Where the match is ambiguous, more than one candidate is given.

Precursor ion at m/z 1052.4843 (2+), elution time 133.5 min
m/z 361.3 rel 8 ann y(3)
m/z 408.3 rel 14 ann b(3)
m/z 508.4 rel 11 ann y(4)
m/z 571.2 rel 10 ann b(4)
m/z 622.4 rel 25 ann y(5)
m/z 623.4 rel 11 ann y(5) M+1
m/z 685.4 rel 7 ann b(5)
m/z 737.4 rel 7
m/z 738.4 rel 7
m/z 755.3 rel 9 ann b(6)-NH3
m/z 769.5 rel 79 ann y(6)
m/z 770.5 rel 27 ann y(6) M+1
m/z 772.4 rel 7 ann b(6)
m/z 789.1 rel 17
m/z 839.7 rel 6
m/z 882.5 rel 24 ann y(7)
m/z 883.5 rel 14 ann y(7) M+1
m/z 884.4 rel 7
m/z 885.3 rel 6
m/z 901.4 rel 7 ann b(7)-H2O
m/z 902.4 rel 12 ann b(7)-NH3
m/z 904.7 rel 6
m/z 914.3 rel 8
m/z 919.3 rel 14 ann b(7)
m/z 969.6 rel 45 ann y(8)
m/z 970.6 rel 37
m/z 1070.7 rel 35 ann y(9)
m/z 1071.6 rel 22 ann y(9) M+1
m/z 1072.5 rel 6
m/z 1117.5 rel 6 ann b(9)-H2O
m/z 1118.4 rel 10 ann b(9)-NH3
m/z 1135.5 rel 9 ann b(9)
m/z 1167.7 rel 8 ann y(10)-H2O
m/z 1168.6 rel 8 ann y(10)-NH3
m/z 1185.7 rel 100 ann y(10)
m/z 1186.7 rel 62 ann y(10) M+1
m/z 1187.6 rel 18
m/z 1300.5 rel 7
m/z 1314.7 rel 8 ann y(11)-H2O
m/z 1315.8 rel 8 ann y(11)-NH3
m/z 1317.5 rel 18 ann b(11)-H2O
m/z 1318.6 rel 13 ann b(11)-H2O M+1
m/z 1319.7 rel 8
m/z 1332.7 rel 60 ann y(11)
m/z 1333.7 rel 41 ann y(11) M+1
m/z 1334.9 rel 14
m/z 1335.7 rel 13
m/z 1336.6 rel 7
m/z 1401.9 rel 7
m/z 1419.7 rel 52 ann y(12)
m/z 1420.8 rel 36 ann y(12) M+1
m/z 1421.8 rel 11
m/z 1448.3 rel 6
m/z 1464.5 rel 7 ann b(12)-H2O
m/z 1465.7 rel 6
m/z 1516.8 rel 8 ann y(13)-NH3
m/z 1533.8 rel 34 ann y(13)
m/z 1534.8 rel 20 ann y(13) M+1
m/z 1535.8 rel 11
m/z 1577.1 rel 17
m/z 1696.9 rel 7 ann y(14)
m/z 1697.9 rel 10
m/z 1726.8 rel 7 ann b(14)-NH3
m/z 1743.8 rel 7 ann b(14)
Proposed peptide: YDEYNSFDTSIFNFTLK, 99%
Precursor mass error: +3.2 ppm
Bond coverage: 12 of 16
Observed mass: 2102.954 Da

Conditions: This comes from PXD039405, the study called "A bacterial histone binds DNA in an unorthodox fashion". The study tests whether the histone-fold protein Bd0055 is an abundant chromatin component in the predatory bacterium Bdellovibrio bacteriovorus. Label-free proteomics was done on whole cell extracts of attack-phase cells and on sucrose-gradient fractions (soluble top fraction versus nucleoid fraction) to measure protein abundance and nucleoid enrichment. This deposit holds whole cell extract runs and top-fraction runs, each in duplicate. The sample: organism: Bdellovibrio bacteriovorus; material: cells; extract: sucrose gradient top fraction (soluble cytosolic proteins); method: LTQ Orbitrap Velos, CID, 120 min stepped gradient. The peptides result from digestion with trypsin. The experiment used CID for fragmentation. Fragment m/z values are accurate only to about 0.5.